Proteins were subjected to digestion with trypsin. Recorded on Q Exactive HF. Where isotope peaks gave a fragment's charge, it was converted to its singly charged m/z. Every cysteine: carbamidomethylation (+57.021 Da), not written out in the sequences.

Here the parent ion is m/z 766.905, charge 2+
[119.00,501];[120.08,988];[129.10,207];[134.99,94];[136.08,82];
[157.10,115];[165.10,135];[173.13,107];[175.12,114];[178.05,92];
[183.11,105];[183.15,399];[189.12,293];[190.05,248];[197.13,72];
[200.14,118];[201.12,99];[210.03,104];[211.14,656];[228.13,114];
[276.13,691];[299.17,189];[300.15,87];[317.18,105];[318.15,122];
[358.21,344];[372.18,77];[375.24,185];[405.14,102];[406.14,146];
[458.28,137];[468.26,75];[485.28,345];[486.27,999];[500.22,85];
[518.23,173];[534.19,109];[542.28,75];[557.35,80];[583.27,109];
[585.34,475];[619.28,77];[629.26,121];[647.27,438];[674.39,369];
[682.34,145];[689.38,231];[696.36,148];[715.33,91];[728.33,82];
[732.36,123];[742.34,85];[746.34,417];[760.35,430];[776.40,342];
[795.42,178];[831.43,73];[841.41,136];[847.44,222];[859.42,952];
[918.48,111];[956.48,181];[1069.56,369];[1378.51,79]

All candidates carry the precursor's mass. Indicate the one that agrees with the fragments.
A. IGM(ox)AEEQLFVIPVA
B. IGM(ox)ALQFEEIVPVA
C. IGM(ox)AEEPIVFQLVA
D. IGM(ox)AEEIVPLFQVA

Candidate D: IGM(ox)AEEIVPLFQVA. Compare the matched b and y ions: 4 for A, 2 for B, 5 for C and 10 for D.

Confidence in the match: 99%
Assigned peaks: 189.12 (y2 +VA), 317.18 (y3 +Q), 674.39 (y6 +PLF), 318.15 (b3 +IGM(ox)), 518.23 (b5 +AE), 647.27 (b6 +E), 760.35 (b7 +I), 859.42 (b8 +V), 956.48 (b9 +P), 1069.56 (b10 +L), 299.17 (y3-H2O), 300.15 (y3-NH3), 500.22 (b5-H2O), 583.27 (b6-CH4SO), 629.26 (b6-H2O), 696.36 (b7-CH4SO), 742.34 (b7-H2O), 795.42 (b8-CH4SO), 841.41 (b8-H2O), 619.28 (a6), 732.36 (a7), 831.43 (a8), 358.21 (internal PLF), 372.18 (internal EEI), 405.14 (internal GM(ox)AE), 486.27 (internal PLFQ), 585.34 (internal PLFQV), 120.08 (F immonium)